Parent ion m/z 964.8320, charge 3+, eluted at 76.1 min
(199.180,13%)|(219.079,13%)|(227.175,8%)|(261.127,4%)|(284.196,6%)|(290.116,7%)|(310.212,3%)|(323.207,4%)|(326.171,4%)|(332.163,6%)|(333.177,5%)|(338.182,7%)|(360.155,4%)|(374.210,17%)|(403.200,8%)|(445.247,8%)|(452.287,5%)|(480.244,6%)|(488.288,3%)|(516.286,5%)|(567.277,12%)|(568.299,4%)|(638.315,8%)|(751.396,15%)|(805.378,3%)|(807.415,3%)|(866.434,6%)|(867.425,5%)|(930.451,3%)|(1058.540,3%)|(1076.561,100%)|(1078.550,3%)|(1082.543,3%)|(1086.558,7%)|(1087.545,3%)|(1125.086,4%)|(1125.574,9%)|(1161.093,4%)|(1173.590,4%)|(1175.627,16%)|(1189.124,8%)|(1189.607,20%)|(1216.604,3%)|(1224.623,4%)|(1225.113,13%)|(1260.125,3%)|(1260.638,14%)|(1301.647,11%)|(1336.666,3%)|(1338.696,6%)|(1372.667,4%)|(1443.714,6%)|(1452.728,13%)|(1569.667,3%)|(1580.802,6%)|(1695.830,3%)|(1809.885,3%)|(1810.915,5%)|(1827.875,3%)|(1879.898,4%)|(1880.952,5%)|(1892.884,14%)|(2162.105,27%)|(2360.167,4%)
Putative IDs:
- LLM[+15.9949]AAGASPALANDKNYVPLDLASFGEK [high, 99%]
Mods: oxidation on M3
Mass error: +0.1 ppm
Intensity explained: 64%
Backbone bonds with an ion: 18 of 27
From protein: Uncharacterized protein (SMACR_03195, A0A8S9A3F4)
Neutral mass: 2891.474 Da
Order not shown by the fragments: G6-A7, P9-L11, N13-K15, P19-L20, G26-K28
Fragment annotation: 333.177 (y3); 480.244 (y4); 567.277 (y5); 638.315 (y6); 751.396 (y7); 866.434 (y8); 1076.561 (y10); 1175.627 (y11); 1338.696 (y12); 1452.728 (y13); 1809.885 (y16); 1880.952 (y17); 2162.105 (y20); 1125.086 (y21(2+)); 1224.623 (y24(2+)); 1260.125 (y25(2+)); 227.175 (b2); 374.210 (b3); 445.247 (b4); 516.286 (b5); 1058.540 (y10-H2O); 2360.167 (y23-NH3); 310.212 (b3-CH4SO); 452.287 (b5-CH4SO); 199.180 (a2); 488.288 (a5); 219.079 (int(M[+15.9949]A)); 261.127 (int(LM[+15.9949])); 290.116 (int(M[+15.9949]AA)); 326.171 (int(PLD)); 332.163 (int(LM[+15.9949]A)); 403.200 (int(LM[+15.9949]AA))

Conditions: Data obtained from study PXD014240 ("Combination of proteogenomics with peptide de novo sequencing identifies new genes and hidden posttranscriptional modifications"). The sample was obtained from Sordaria macrospora. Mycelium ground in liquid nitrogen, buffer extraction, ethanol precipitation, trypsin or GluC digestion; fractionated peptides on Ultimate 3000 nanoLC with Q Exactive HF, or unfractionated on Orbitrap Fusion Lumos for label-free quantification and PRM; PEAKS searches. Sample details: strain: R19027 (wild type); genotype: wild type; genome: PRJNA391581; material: mycelium; time: 7 days; medium: BMM liquid medium; method: trypsin digestion, pH 8. Digestion was done with trypsin.